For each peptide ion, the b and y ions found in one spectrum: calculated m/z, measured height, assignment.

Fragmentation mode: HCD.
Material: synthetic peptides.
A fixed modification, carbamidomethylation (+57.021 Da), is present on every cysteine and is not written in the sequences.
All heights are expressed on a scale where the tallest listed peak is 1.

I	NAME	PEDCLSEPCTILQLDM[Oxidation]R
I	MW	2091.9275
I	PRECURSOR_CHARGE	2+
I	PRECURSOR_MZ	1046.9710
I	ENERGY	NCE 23
# peak_mz;int;annotation
175.119;0.059;y1
227.103;0.019;b2
322.154;0.336;y2
342.130;0.153;b3
437.181;0.209;y3
502.160;0.105;b4
550.265;0.187;y4
615.244;0.280;b5
678.324;0.248;y5
702.276;0.167;b6
791.408;0.311;y6
831.319;0.946;b7
876.410;0.026;y14++
904.492;0.060;y7
933.923;0.066;y15++
1005.540;0.067;y8
1088.402;0.019;b9
1165.570;0.023;y9
1189.450;0.022;b10
1262.623;1.000;y10
1302.534;0.098;b11
1391.666;0.109;y11
1415.618;0.073;b12
1478.698;0.158;y12
1543.677;0.027;b13
1771.788;0.029;b15

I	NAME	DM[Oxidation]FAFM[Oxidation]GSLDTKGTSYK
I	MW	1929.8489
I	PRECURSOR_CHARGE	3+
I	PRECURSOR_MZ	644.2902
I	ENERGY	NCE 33
# peak_mz;int;annotation
147.113;0.339;y1
199.108;0.048;y3++
263.070;1.000;b2
310.176;0.149;y2
392.714;0.074;y7++
397.208;0.055;y3
410.138;0.252;b3
450.227;0.040;y8++
498.256;0.052;y4
550.285;0.039;y10++
555.277;0.331;y5
578.796;0.170;y11++
652.314;0.375;y12++
683.372;0.216;y6
725.848;0.406;y13++
761.366;0.278;y14++
784.420;0.336;y7
834.901;0.226;y15++
899.447;0.374;y8
1012.531;0.183;y9
1099.563;0.071;y10
1156.584;0.490;y11

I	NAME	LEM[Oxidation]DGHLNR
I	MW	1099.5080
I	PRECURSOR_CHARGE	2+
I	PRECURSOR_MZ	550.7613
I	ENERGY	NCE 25
# peak_mz;int;annotation
175.119;0.106;y1
243.134;0.337;b2
270.156;0.007;y4++
289.162;0.227;y2
298.667;0.018;y5++
356.180;0.008;y6++
390.169;0.079;b3
402.246;0.198;y3
429.698;1.000;y7++
494.219;0.587;y8++
505.196;0.101;b4
539.305;0.150;y4
562.218;0.033;b5
596.326;0.271;y5
699.277;0.116;b6
711.353;0.313;y6
812.361;0.107;b7
858.389;0.459;y7
926.404;0.052;b8
987.431;0.053;y8

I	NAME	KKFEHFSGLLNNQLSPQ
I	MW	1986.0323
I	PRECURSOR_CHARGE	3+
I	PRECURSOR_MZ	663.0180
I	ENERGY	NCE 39
# peak_mz;int;annotation
129.102;0.189;b2++
147.076;0.428;y1
244.129;1.000;y2
257.197;0.019;b2
331.161;0.091;y3
404.266;0.011;b3
452.737;0.008;b7++
481.248;0.020;b8++
533.308;0.008;b4
537.790;0.084;b9++
594.332;0.037;b10++
651.354;0.054;b11++
670.367;0.061;b5
708.375;0.041;b12++
772.404;0.017;b13++
817.436;0.026;b6
904.468;0.017;b7
961.489;0.018;b8
1074.573;0.044;b9
1187.657;0.021;b10
1301.700;0.010;b11
1415.743;0.008;b12

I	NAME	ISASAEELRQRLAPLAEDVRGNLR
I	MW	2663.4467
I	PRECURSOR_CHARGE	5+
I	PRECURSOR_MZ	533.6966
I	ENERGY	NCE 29
# peak_mz;int;annotation
175.119;0.047;y1
201.123;0.122;b2
288.203;0.008;y2
357.722;1.000;y6++
415.236;0.029;y7++
459.267;0.007;y4
515.275;0.025;y9++
527.306;0.029;y14+++
620.344;0.032;y11++
793.091;0.025;b22+++

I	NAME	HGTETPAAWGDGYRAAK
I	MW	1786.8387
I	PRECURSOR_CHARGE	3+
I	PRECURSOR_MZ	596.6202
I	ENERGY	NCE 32
# peak_mz;int;annotation
147.113;0.077;y1
195.088;0.157;b2
218.150;0.025;y2
289.187;0.011;y3
296.135;0.036;b3
312.143;0.160;b6++
333.190;0.149;y6++
347.661;0.101;b7++
383.180;0.031;b8++
390.704;0.029;y7++
419.214;0.118;y8++
425.178;0.056;b4
445.288;0.028;y4
476.220;0.013;b9++
504.730;0.022;b10++
512.254;0.328;y9++
526.226;0.374;b5
547.773;0.093;y10++
583.291;0.010;y11++
608.352;0.035;y5
623.278;0.008;b6
631.817;0.130;y12++
665.373;0.311;y6
682.341;0.047;y13++
694.315;0.402;b7
765.353;0.709;b8
780.400;0.241;y7
785.855;0.026;b15++
797.386;0.039;y15++
821.374;0.088;b16++
825.897;0.123;y16++
837.421;1.000;y8
951.432;0.013;b9
1023.501;0.321;y9
1094.538;0.126;y10
1165.575;0.042;y11
1262.628;0.035;y12

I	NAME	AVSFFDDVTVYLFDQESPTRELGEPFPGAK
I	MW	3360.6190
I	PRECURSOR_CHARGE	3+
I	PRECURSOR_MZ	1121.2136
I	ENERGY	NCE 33
# peak_mz;int;annotation
147.113;0.128;y1
171.113;0.342;b2
258.145;0.286;b3
275.171;0.083;y3
372.224;1.000;y4
519.293;0.069;y5
552.282;0.070;b5
616.345;0.464;y6
802.409;0.166;y8
871.939;0.213;y16++
1002.987;0.098;y18++
1059.529;0.168;y19++
1141.060;0.335;y20++
1190.595;0.155;y21++
1241.118;0.229;y22++
1290.653;0.135;y23++
1405.680;0.184;y25++
1479.214;0.085;y26++

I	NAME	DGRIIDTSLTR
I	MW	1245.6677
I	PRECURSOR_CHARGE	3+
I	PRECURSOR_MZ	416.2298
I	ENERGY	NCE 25
# peak_mz;int;annotation
173.056;0.015;b2
175.119;0.160;y1
195.129;0.071;y3++
221.624;0.017;b4++
238.645;0.068;y4++
276.167;0.624;y2
278.166;0.051;b5++
289.169;0.107;y5++
329.157;0.133;b3
335.680;0.157;b6++
346.682;0.010;y6++
386.203;0.160;b7++
389.251;0.943;y3
429.719;0.011;b8++
442.241;0.477;b4
476.283;1.000;y4
537.817;0.019;y9++
555.325;0.387;b5
566.328;0.050;y10++
577.330;0.426;y5
670.352;0.550;b6
692.357;0.346;y6
771.400;0.151;b7
805.441;0.010;y7
858.432;0.081;b8

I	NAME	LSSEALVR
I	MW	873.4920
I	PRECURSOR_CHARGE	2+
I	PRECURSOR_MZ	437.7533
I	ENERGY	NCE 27
# peak_mz;int;annotation
201.123;0.261;b2
337.695;0.034;y6++
381.211;0.043;y7++
674.383;0.859;y6
761.415;1.000;y7

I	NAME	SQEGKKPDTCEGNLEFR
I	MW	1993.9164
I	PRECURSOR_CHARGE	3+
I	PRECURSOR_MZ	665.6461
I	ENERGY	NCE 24
# peak_mz;int;annotation
175.119;0.048;y1
216.098;0.693;b2
322.187;0.448;y2
345.140;0.188;b3
402.162;0.022;b4
435.719;0.133;b8++
451.230;0.103;y3
486.243;0.038;b9++
512.729;0.050;y8++
530.257;0.020;b5
563.253;0.070;y9++
564.314;0.096;y4
566.259;0.083;b10++
630.780;0.174;b11++
658.352;0.090;b6
659.291;0.243;b12++
669.293;0.189;y11++
678.357;0.091;y5
716.312;0.070;b13++
733.341;0.198;y12++
735.378;0.344;y6
772.854;0.051;b14++
797.388;0.079;y13++
825.899;0.547;y14++
837.375;0.315;b15++
864.421;0.194;y7
870.432;0.062;b8
890.420;1.000;y15++
910.910;0.026;b16++
954.449;0.012;y16++
971.479;0.020;b9
1024.452;0.066;y8
1125.499;0.089;y9
1240.526;0.007;y10
1337.579;0.108;y11
1465.674;0.007;y12

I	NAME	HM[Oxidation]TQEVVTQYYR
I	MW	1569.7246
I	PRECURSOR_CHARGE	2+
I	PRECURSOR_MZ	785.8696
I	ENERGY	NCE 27
# peak_mz;int;annotation
175.119;0.121;y1
285.102;0.802;b2
338.182;0.068;y2
386.149;0.096;b3
501.246;0.121;y3
514.208;0.062;b4
593.299;0.011;y9++
617.282;0.009;b10++
629.304;0.084;y4
643.250;0.095;b5
717.340;0.119;y11++
730.352;0.342;y5
742.319;0.122;b6
829.420;0.336;y6
841.387;0.121;b7
928.489;0.273;y7
942.435;0.028;b8
1057.531;0.261;y8
1070.494;0.036;b9
1185.590;0.273;y9
1233.557;0.027;b10
1286.638;1.000;y10
1396.620;0.014;b11
1433.673;0.180;y11

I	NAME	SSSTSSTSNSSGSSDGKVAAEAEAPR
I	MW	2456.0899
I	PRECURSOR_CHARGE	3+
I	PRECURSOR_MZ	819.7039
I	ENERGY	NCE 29
# peak_mz;int;annotation
175.071;0.224;b2
175.119;0.111;y1
272.172;0.055;y2
343.209;0.142;y3
543.289;0.147;y5
549.799;0.065;y11++
672.331;0.092;y6
722.855;0.107;y15++
743.368;0.174;y7
809.887;0.323;y17++
814.405;0.414;y8
866.908;0.332;y18++
910.424;0.840;y19++
913.474;0.242;y9
960.948;0.707;y20++
1004.464;1.000;y21++
1047.980;0.909;y22++
1098.504;0.353;y23++
1142.020;0.183;y24++

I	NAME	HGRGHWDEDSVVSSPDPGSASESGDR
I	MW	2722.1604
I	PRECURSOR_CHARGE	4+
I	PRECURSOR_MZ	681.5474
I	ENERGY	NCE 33
# peak_mz;int;annotation
175.119;0.529;y1
347.167;0.086;y3
408.210;0.081;b4
423.691;0.080;b7++
434.199;0.256;y4
481.712;1.000;y10++
545.726;0.231;b9++
563.242;0.143;y5
587.752;0.107;y12++
589.242;0.629;b10++
638.776;0.584;b11++
639.282;0.625;b18+++
650.274;0.510;y6
688.311;0.479;b12++
721.311;0.215;y7
731.348;0.110;b6
731.827;0.164;b13++
775.343;0.219;b14++
808.343;0.257;y8
846.375;0.116;b7
865.365;0.498;y9
881.382;0.311;b16++
962.417;0.767;y10